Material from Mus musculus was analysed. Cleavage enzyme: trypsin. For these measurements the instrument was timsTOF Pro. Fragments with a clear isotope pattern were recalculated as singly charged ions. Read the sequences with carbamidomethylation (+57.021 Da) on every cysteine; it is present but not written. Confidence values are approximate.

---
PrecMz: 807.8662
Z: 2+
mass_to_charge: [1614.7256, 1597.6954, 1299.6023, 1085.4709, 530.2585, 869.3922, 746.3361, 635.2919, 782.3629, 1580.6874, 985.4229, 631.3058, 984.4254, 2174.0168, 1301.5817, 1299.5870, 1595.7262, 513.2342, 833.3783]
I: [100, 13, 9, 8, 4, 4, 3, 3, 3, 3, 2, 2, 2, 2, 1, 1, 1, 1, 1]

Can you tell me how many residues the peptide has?
The peptide is 12 residues long.

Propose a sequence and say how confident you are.
1) WEK(hib)TDSFSCNVR	0.90

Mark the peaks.
- y5+, 635.2919
- y6+, 782.3629
- y7+, 869.3922
- y8+, 984.4254
- y9+, 1085.4709
- y10+, 1299.6023
- b3+, 530.2585
- b4+, 631.3058
- b5+, 746.3361
- b6+, 833.3783
- b3-NH3+, 513.2342
- precursor+, 1614.7256
- y8+ isotope, 985.4229

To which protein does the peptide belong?
Immunoglobulin heavy constant gamma 2B (Ighg2b, P01867), residues 305 to 316; it is shared, with other genes numbering 3.

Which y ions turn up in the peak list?
y5, y6, y7, y8, y9 and y10.

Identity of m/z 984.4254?
The peak at m/z 984.4254 is the ion y8+, which here means the last 8 residues (DSFSCNVR), charge 1+.

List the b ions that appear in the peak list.
b3, b4, b5 and b6.